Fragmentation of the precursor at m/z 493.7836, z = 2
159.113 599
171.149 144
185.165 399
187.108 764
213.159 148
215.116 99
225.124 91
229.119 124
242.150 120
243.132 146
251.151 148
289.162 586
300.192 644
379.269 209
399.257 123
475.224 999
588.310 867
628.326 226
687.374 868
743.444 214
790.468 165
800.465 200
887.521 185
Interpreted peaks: 475.22 = y4; 588.31 = y5; 687.37 = y6; 800.47 = y7; 187.11 = b2; 300.19 = b3; 399.26 = b4; 215.12 = y2-NH3; 159.11 = a2; 185.17 = internal VI-CO; 213.16 = internal VI
Putative IDs:
1. SVIVLGE[Carbamidomethyl]GR - 0.60

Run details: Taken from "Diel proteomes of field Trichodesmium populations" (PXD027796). Conditions of this sample: organism: Trichodesmium; material: colonies of mixed morphology; setting: open ocean surface, subtropical Atlantic; extract: SDS protein extract, tryptic digest. The digesting enzyme was trypsin. MS instrument: Q Exactive HF.